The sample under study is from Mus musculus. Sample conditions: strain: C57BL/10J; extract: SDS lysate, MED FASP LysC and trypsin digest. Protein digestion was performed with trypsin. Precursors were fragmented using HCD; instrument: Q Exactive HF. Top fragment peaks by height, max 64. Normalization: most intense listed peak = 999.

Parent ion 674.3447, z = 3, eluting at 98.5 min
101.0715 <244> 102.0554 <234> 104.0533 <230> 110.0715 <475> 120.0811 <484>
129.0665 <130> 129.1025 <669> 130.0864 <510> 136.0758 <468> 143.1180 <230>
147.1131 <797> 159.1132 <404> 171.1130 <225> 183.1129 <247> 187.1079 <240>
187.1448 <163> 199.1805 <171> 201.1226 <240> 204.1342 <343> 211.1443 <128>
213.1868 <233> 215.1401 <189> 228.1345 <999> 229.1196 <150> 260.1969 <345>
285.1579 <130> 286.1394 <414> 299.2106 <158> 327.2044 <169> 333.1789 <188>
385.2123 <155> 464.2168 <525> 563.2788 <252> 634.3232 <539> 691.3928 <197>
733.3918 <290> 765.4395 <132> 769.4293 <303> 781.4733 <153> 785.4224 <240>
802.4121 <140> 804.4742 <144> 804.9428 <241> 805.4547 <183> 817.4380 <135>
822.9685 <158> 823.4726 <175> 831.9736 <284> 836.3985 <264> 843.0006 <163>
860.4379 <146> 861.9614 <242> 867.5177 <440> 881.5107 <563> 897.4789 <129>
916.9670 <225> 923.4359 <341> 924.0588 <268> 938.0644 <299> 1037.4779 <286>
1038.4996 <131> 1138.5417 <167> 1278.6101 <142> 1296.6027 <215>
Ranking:
  GAVVGIDLGTTNSCVAVMEGK | 90%
Elemental formula: C84H145N23O30S2; Calculated monoisotopic mass: 2019.9969 Da; Precursor error: +7.6 ppm; Cleavages seen: 15 of 20; Protein: Stress-70 protein, mitochondrial (Hspa9, P38647); Precursor neutral mass: 2020.012 Da
Annotated peaks:
* 147.1131 = y1
* 204.1342 = y2
* 333.1789 = y3
* 464.2168 = y4
* 563.2788 = y5
* 634.3232 = y6
* 733.3918 = y7
* 836.3985 = y8
* 923.4359 = y9
* 1037.4779 = y10
* 1138.5417 = y11
* 1296.6027 = y13
* 129.0665 = b2
* 228.1345 = b3
* 327.2044 = b4
* 129.1025 = y1-18
* 130.0864 = y1-17
* 187.1079 = y2-17
* 101.0715 = a2
* 299.2106 = a4
* 286.1394 = internal GID
* 102.0554 = Imm-E
* 104.0533 = Imm-M